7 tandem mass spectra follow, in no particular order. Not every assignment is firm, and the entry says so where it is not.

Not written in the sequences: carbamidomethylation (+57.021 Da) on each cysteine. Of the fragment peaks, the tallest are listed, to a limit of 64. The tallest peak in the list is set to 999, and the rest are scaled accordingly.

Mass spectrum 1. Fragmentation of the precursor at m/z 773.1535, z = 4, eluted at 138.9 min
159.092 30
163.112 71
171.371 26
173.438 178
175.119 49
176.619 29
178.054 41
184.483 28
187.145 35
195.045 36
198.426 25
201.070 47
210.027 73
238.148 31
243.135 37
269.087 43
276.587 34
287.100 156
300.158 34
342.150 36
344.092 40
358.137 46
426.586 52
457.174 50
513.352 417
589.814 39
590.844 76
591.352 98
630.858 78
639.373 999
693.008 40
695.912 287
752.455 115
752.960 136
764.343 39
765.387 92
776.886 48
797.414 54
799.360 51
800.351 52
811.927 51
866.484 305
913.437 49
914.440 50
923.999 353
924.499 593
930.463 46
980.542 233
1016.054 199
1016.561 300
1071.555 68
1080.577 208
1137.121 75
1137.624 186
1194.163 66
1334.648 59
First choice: unassigned

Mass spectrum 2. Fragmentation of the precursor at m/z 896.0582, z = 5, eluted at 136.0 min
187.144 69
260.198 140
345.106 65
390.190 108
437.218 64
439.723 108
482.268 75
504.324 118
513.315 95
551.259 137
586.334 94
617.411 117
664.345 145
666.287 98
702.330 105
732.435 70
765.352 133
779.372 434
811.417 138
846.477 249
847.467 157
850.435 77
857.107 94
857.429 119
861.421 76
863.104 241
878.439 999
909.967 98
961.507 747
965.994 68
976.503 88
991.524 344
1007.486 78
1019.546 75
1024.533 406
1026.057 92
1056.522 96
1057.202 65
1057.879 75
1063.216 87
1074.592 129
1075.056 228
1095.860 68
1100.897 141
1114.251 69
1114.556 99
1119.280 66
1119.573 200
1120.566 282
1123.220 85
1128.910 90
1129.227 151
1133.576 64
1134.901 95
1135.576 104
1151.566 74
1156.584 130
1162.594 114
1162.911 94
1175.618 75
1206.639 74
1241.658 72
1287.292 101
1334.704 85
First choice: LGEHNIDVLEGNEQFINAAKIITHPNFN(+0.98)GNTLDNDIMLIK
Assignment confidence: 50%
Other contenders: LGEHNIDVLEGNEQFINAAKIITHPNFNGNTLDNDIMLIK at M+1 - 20%; LGEHNIDVLEGNEQFINAAKIITHPN(+0.98)FNGNTLDNDIMLIK - 10%; LGEHNIDVLEGNEQFINAAKIITHPNFNGN(+0.98)TLDNDIMLIK - 5%
Annotation, taking the likeliest candidate:
- 187.144: y3(2+)
- 260.198: y2
- 345.106: int. DND
- 390.190: b7(2+)
- 437.218: b4
- 439.723: b8(2+)
- 504.324: y4
- 551.259: b5
- 617.411: y5
- 664.345: b6
- 702.330: b13-NH3(2+)
- 732.435: y6
- 779.372: b7
- 846.477: y7
- 861.421: b8-NH3
- 878.439: b8
- 961.507: y8
- 991.524: b9
- 1019.546: y27(3+)
- 1063.216: b29(3+)
- 1074.592: y9
- 1119.573: y30(3+)
- 1120.566: b10
- 1133.576: y20-H2O(2+)
- 1134.901: b31(3+)
- 1162.594: y31(3+)
- 1206.639: y21(2+)
- 1287.292: b35(3+)
- 1334.704: y24(2+)

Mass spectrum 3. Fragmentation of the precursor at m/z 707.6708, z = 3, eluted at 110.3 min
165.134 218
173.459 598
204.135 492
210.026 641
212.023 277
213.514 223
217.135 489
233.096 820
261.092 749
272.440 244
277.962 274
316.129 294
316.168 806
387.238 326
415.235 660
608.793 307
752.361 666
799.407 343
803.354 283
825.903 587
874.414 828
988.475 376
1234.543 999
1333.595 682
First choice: EMIPFAVVGSDHEYQVN(+0.98)GK
Assignment confidence: 85%
Annotation:
- 204.135: y2
- 233.096: a2
- 261.092: b2
- 316.168: int. PFA
- 415.235: int. PFAV
- 752.361: y14(2+)
- 825.903: y15(2+)
- 874.414: y16(2+)
- 1234.543: y11
- 1333.595: y12

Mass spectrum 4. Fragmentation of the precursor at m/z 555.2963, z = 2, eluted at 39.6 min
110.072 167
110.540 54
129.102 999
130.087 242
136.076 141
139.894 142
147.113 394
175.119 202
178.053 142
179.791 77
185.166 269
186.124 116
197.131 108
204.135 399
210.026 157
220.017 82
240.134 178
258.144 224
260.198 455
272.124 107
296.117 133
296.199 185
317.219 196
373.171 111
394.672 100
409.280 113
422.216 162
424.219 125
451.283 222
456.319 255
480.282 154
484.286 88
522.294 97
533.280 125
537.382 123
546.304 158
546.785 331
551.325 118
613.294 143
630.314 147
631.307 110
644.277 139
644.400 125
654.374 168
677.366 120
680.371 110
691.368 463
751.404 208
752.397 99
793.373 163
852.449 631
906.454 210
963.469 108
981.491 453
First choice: KETAEAYLGK
Assignment confidence: 99%
Annotation:
- 129.102: y1-H2O
- 130.087: y1-NH3
- 136.076: imm(Y)
- 147.113: y1
- 186.124: y2-H2O
- 204.135: y2
- 240.134: b2-H2O
- 258.144: b2
- 272.124: int. AEA
- 317.219: y3
- 373.171: int. TAEA
- 480.282: y4
- 546.785: parent-NH3(2+)
- 551.325: y5
- 613.294: b6-NH3
- 630.314: b6
- 680.371: y6
- 751.404: y7
- 793.373: b7
- 852.449: y8
- 906.454: b8
- 963.469: b9
- 981.491: y9

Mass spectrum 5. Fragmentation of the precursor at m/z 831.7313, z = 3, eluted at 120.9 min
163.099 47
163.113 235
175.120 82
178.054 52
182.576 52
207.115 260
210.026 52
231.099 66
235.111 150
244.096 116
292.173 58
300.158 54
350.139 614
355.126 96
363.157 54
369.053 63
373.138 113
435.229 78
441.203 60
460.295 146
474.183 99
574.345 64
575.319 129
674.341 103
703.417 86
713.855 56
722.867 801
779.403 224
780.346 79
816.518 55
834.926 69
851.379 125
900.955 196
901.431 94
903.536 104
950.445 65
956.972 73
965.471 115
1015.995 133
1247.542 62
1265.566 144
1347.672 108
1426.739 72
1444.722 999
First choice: none found

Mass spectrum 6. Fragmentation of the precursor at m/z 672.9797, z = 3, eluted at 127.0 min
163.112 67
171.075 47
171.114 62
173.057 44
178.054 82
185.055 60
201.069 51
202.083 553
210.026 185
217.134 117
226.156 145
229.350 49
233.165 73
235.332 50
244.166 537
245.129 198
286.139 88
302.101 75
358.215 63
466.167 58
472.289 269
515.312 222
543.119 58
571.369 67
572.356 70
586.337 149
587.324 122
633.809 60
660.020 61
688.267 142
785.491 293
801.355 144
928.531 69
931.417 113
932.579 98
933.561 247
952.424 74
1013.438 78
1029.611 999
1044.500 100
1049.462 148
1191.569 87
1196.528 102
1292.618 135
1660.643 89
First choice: IGDEYFTFITDCK(+68.03)DPK
Assignment confidence: 65%
Annotation:
- 171.114: b2
- 226.156: y2-H2O
- 244.166: y2
- 286.139: b3
- 931.417: y7
- 952.424: y15(2+)
- 1044.500: y8
- 1191.569: y9
- 1292.618: y10

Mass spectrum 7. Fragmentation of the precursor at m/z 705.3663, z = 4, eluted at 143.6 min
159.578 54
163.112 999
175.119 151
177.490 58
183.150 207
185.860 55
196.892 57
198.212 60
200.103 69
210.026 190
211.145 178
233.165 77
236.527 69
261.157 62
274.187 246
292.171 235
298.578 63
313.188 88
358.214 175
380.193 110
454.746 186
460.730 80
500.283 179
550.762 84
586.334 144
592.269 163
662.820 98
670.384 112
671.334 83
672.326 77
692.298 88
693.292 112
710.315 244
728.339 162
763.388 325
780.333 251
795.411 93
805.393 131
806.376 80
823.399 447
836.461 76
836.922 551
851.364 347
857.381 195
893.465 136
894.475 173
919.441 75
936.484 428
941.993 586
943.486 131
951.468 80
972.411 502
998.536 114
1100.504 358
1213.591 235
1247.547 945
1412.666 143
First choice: no peptide assigned

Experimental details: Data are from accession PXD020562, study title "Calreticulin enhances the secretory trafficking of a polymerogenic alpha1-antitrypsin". This one is from Homo sapiens. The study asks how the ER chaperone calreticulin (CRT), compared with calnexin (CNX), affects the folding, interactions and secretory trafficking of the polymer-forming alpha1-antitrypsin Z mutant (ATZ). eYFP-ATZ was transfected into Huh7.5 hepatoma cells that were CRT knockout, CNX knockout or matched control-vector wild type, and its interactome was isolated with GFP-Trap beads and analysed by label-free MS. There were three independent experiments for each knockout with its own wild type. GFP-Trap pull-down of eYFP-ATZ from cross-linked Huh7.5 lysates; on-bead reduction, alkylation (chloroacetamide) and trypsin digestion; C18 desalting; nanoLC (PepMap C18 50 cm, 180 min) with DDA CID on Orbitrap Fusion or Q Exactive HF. Digestion protease: trypsin. The data were collected using HCD fragmentation.